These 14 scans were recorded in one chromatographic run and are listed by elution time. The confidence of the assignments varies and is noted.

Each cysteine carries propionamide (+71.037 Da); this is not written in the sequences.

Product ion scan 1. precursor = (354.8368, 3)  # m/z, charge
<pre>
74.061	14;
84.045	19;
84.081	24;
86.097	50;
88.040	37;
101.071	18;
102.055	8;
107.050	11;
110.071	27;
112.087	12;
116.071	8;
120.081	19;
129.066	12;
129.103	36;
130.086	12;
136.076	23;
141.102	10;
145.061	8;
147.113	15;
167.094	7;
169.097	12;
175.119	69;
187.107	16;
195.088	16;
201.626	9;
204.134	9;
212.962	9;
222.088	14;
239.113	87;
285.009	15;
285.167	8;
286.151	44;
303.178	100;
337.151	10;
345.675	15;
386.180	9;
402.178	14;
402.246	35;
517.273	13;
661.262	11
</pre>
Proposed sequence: none found

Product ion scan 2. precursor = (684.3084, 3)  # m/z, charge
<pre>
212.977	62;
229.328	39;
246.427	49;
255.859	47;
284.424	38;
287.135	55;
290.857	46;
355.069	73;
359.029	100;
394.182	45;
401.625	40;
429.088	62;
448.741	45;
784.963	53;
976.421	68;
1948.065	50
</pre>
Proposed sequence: AAEEATAESGGVNGGEEQGTGK selected as M+2 (0.45); alternatively other (0.55)
Peak labels: {"976.421": "y10", "394.182": "y8-H2O²⁺"}

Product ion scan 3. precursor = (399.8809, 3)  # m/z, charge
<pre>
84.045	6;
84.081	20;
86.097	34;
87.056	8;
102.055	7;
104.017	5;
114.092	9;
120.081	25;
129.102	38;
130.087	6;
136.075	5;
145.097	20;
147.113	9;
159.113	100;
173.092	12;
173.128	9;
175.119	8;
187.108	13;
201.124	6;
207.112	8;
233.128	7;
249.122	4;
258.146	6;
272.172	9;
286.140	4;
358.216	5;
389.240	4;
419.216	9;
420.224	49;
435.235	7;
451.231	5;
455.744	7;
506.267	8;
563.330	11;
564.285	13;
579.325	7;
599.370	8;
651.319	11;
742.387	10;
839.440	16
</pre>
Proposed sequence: SVTAP(+15.99)YKYPR (0.30); alternatively SVTAPYKYP(+15.99)R (0.25); alternatively other (0.45)
Too few site-determining ions to place the modification firmly.
Peak labels under the best match: {"159.113": "a2", "420.224": "y6²⁺", "84.081": "immonium K-NH3", "145.097": "int TA-CO", "839.440": "y6", "187.108": "b2", "173.092": "int TA", "563.330": "y4", "173.128": "int VT-CO", "272.172": "y2", "506.267": "y8²⁺", "175.119": "y1", "455.744": "y7²⁺", "435.235": "y3", "201.124": "int VT", "136.075": "immonium Y", "286.140": "int TAP(+15.99)"}

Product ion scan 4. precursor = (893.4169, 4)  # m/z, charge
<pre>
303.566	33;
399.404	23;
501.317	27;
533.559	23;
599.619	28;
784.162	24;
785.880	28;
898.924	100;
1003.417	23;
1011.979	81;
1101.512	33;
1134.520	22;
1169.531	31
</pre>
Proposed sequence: TLETESTASQALADEPEPEGAAGQAQENQDTRPK selected as M+1 (0.60); alternatively other (0.40)
Peak labels: {"898.924": "y17²⁺", "1011.979": "y19²⁺", "1101.512": "b11-H2O", "1169.531": "y22²⁺", "599.619": "y17³⁺", "785.880": "y15²⁺", "501.317": "y4"}

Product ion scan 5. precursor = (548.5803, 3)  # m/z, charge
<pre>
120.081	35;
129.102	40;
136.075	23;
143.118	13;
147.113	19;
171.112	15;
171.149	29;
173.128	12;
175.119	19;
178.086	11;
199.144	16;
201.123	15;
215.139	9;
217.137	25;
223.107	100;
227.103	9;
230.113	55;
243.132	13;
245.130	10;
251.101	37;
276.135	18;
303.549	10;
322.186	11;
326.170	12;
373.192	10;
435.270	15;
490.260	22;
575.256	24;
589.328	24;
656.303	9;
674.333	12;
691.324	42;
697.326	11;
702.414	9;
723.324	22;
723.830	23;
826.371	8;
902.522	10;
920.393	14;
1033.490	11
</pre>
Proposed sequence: SYMISADMAHAVHPN (0.80); alternatively other (0.20)
Peak labels: {"223.107": "a2", "230.113": "y2", "251.101": "b2", "575.256": "y11²⁺", "136.075": "immonium Y", "674.333": "y6", "697.326": "y13²⁺", "373.192": "y7²⁺"}

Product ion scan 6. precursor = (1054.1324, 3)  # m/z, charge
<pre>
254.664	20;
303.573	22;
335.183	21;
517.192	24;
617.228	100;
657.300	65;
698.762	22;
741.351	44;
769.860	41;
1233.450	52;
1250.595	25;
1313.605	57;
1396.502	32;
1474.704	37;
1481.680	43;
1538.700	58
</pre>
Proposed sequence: NSMHVDM(+31.99)ADEAYLIGPAPSQQSYLSM(+15.99)EK (0.20); alternatively NSM(+31.99)HVDMADEAYLIGPAPSQQSYLSM(+15.99)EK (0.15); alternatively other (0.65)
Too few site-determining ions to place the modification firmly.
Peak labels under the best match: {"617.228": "b11²⁺", "657.300": "y11²⁺", "1538.700": "y14", "1313.605": "y11", "1233.450": "b11", "741.351": "y13²⁺", "1481.680": "y13", "769.860": "y14²⁺", "1396.502": "b12", "517.192": "b9²⁺", "698.762": "b12²⁺"}

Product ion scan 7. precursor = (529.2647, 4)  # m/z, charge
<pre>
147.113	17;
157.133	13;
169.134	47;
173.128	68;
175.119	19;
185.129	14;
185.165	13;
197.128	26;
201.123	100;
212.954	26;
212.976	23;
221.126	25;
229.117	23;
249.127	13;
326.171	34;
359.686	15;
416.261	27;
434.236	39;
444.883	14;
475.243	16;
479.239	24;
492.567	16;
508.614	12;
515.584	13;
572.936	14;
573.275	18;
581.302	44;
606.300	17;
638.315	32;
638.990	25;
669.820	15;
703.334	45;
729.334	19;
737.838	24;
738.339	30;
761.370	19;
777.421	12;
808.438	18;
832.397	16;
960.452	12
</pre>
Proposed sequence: VTPVELHDYVQNHFTSAR selected as M+1 (0.55); alternatively VTPVELHDYVQ(+0.98)NHFTSAR (0.20); alternatively VTPVELHDYVQN(+0.98)HFTSAR (0.10); alternatively other (0.15)
Peak labels under the best match: {"201.123": "b2", "173.128": "a2", "169.134": "int PV-CO", "581.302": "y5", "434.236": "y4", "326.171": "int PVE", "638.315": "y16³⁺", "738.339": "y12²⁺+i", "197.128": "int PV", "737.838": "y12²⁺", "479.239": "int VQNH", "229.117": "int VE", "729.334": "y12-NH3²⁺", "175.119": "y1", "573.275": "y14³⁺+i", "832.397": "y7", "359.686": "y6²⁺", "572.936": "y14³⁺", "960.452": "y8"}

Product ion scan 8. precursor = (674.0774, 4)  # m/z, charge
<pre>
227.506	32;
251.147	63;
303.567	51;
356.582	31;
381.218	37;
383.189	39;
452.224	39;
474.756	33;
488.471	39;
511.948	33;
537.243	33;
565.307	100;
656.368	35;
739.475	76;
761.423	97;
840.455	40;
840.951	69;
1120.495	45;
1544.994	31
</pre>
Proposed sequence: IFHDLDM(+15.99)LTTVQEENEPVIYNR selected as M+1 (0.50); alternatively other (0.50)
Peak labels: {"565.307": "y4", "761.423": "y6", "452.224": "y3", "381.218": "y6²⁺"}

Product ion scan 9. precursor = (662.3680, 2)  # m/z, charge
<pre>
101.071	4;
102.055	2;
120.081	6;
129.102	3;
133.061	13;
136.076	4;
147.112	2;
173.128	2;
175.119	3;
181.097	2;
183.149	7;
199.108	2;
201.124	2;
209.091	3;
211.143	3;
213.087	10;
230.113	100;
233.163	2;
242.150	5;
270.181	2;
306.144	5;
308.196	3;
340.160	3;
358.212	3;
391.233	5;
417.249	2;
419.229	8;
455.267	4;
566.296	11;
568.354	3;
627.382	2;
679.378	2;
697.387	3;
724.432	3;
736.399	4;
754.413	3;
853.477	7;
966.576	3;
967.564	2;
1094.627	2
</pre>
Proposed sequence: EPPLFLGVLQPN (0.99)
Peak labels: {"230.113": "y2", "133.061": "y1", "566.296": "b5-H2O", "213.087": "y2-NH3", "419.229": "b4-H2O", "183.149": "int PL-CO", "853.477": "b8", "120.081": "immonium F", "242.150": "int LQ", "306.144": "b3-H2O", "101.071": "immonium Q", "736.399": "b7-H2O", "455.267": "int PPLF", "211.143": "int PL", "209.091": "b2-H2O", "340.160": "y3-H2O", "697.387": "b6", "308.196": "int PPL", "966.576": "b9", "358.212": "int PLF", "754.413": "b7", "679.378": "b6-H2O", "199.108": "a2", "1094.627": "b10", "270.181": "int LGV", "627.382": "int PLFLGV", "102.055": "a1", "417.249": "int FLGV"}

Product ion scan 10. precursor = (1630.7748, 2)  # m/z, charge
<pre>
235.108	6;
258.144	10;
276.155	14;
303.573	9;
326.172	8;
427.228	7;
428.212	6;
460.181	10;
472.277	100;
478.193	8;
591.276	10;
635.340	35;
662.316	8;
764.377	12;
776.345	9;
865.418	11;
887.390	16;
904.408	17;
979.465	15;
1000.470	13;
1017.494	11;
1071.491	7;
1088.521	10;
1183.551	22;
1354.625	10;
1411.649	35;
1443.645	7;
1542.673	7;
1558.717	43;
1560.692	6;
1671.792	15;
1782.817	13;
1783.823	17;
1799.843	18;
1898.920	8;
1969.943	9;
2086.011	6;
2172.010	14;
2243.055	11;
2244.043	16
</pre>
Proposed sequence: AYAGDIANQLASDAVQIFGGNGFNTEYPVEK selected as M+1 (0.90)
Peak labels: {"472.277": "y4", "1558.717": "y14", "635.340": "y5", "1411.649": "y13", "1183.551": "y10", "1799.843": "y16", "1783.823": "y16-NH3+i", "904.408": "b9", "2244.043": "y21+i", "887.390": "b9-NH3", "979.465": "y8", "1671.792": "y15", "2172.010": "y20", "276.155": "y2", "1782.817": "y16-NH3", "1000.470": "b10-NH3", "764.377": "y6", "865.418": "y7", "1017.494": "b10", "2243.055": "y21", "1354.625": "y12", "591.276": "b6", "1088.521": "b11", "258.144": "y2-H2O", "460.181": "b5-H2O", "1969.943": "y18", "776.345": "b8", "326.172": "int PVE", "1898.920": "y17", "662.316": "b7", "478.193": "b5", "1071.491": "b11-NH3", "427.228": "int IANQ", "235.108": "b2"}

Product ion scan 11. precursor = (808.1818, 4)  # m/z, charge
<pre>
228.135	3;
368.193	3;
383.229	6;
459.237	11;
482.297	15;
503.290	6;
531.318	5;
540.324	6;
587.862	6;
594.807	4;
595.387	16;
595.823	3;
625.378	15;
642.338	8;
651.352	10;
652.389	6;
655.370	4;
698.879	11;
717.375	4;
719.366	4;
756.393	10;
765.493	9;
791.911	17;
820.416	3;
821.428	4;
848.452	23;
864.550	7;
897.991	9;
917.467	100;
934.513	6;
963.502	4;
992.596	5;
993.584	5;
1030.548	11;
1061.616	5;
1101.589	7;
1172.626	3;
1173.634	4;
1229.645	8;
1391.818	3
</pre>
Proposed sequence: LPGALMHTLPAAQMVIADLSTPEERPAALGR selected as M+3 (0.85); alternatively other (0.15)
Peak labels: {"848.452": "y16²⁺", "791.911": "y15²⁺", "698.879": "y13²⁺", "756.393": "y14²⁺", "651.352": "b13²⁺", "897.991": "y17²⁺", "642.338": "y12²⁺", "383.229": "int TLPA", "934.513": "b9", "1173.634": "b12", "821.428": "b8", "963.502": "y18²⁺", "368.193": "int PAAQ"}

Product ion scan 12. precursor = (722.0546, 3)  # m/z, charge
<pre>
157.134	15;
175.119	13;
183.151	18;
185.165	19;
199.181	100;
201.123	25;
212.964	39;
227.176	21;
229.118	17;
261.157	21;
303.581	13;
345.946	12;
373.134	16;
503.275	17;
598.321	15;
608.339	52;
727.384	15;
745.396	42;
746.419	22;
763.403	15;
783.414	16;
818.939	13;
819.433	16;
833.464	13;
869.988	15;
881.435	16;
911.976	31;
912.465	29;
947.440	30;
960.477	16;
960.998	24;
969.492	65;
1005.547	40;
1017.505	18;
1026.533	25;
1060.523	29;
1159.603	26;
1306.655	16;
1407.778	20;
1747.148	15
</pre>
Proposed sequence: unknown

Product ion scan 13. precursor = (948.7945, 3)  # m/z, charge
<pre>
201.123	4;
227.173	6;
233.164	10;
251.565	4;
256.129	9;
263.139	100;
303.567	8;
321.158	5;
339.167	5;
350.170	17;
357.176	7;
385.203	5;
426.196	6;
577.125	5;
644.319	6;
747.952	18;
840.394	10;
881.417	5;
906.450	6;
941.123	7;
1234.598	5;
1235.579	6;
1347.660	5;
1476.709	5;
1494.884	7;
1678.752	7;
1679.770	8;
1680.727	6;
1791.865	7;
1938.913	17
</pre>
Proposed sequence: LFDQFFGEHLLESDLFPASTSLSPF (0.90)
Peak labels: {"263.139": "y2", "350.170": "y3", "1938.913": "b16", "233.164": "a2", "256.129": "int PAS", "357.176": "int PAST", "1678.752": "b14", "1791.865": "b15", "227.173": "int LL", "906.450": "y9", "1234.598": "b10", "1347.660": "b11", "1476.709": "b12", "385.203": "int SLSP", "201.123": "int SL"}

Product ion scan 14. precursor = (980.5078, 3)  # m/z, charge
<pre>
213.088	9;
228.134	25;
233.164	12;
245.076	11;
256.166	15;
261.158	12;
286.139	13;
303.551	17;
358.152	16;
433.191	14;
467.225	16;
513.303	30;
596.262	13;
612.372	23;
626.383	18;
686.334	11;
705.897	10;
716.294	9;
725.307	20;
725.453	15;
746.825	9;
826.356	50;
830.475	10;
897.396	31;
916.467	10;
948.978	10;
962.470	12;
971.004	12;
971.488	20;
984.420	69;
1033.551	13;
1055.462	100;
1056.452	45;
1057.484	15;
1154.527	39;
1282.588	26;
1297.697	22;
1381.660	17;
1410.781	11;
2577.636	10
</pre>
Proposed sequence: VVGVSAVLGTGLDELFVQVASATEEYER selected as M+1 (0.99)
Peak labels: {"1055.462": "y9", "984.420": "y8", "826.356": "y6", "1154.527": "y10", "897.396": "y7", "513.303": "b6", "1282.588": "y11", "228.134": "int VQ", "612.372": "b7", "1297.697": "b14", "725.307": "y5", "1381.660": "y12", "467.225": "y3", "256.166": "b3", "725.453": "b8", "596.262": "y4", "286.139": "int GLD", "261.158": "int LF", "233.164": "int LF-CO", "1410.781": "b15", "245.076": "int DE"}

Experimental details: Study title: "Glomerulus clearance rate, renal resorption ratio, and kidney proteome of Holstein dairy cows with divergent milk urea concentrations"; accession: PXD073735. organism=Bos taurus. Recorded for this sample: strain: German Holstein; material: kidney cortex and medulla; medium: total mixed ration, 15% crude protein. Enzyme used for proteolysis: trypsin. The experiment used Q Exactive HF as its mass spectrometer.